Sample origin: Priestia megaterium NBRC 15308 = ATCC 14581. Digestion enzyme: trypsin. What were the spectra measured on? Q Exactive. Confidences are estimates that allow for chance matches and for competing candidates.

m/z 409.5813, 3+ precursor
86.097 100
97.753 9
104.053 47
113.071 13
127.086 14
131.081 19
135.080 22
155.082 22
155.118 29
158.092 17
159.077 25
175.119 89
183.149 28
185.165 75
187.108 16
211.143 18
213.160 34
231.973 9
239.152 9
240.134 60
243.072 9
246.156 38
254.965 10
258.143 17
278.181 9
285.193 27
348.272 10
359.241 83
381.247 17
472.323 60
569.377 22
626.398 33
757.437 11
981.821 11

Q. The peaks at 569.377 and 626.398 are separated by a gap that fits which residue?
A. The gap is 57.021, which matches glycine (G), residue mass 57.021.

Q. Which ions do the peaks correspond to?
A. imm. L/I at 86.097, y1 at 175.119, y3 at 359.241, internal VL-28 at 185.165, b3-18 at 240.134, y4 at 472.323, imm. M at 104.053, y2 at 246.156, internal VL at 213.160, y6 at 626.398, internal PL-28 at 183.149, y5(2+) at 285.193, b2 at 159.077, y5 at 569.377, internal GP at 155.082, a2 at 131.081, internal PL at 211.143, internal GPLL at 381.247, b3 at 258.143, y1-17 at 158.092, internal SV at 187.108, internal GP-28 at 127.086, y7 at 757.437

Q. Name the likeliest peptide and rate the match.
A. ASVLVMGPLLAR
Probability: 99%

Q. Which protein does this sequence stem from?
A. UDP-N-acetylglucosamine 1-carboxyvinyltransferase (murA, A0A0B6AJU0), residues 94 to 105.